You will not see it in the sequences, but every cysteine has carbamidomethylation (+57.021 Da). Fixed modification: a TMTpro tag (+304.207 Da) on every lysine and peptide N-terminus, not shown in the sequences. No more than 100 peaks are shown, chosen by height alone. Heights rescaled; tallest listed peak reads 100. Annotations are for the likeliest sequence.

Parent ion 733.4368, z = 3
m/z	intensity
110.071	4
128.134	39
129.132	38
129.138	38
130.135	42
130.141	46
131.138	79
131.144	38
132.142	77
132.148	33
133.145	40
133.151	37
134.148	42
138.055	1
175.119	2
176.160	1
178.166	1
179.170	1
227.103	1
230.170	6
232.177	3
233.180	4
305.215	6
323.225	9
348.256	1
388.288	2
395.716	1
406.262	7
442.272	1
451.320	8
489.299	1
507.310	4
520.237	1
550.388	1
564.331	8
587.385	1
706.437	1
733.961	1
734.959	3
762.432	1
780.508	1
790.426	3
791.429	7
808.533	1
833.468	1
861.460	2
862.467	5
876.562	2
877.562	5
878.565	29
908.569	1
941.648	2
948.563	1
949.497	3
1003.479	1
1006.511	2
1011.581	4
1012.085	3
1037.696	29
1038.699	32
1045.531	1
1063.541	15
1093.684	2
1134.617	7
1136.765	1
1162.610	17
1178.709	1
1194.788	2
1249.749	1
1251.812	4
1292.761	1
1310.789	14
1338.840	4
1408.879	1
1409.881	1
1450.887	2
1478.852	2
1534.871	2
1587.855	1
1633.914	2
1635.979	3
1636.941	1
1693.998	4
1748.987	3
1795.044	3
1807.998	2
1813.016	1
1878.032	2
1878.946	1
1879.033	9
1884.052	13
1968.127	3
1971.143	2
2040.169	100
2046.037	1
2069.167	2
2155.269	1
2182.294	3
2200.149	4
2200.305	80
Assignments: y1 451.320; y4 1037.696; y5 1136.765; y9 1408.879; b1 406.262; b2 507.310; b3 564.331; b5 790.426; b6 861.460; b2-H2O 489.299; a5 762.432; a6 833.468; cleaved tag 305.215; tag reporter 128.134; tag reporter 129.132; tag reporter 129.138; tag reporter 130.135; tag reporter 130.141; tag reporter 131.138; tag reporter 131.144; tag reporter 132.142; tag reporter 132.148; tag reporter 133.145; tag reporter 133.151; tag reporter 134.148; y4 13C 1038.699; y9 13C 1409.881
Assignment: TTGPEASGGVPGKK (0.90)
Mods: only the fixed ones
Calculated monoisotopic mass: 2197.2888 Da
Explained intensity: 60%
Cleavages seen: 8 of 13
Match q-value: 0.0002
Source protein: Copine-5 (Cpne5, A0A8I6A0U5)
Protein positions: 165-178
Organism: Rattus norvegicus
Order not shown by the fragments: P4-E5, S7-G9, P11-K13

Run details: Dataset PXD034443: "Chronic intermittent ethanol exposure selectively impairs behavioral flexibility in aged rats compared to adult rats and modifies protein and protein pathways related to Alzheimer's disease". Sample source (organism): Rattus norvegicus. The sample: material: hippocampus; time: aged (70 weeks old at start); tmt mix: ethanol gavage and water gavage rats; fraction: 9. For digestion, trypsin was used. Instrument: Q Exactive HF.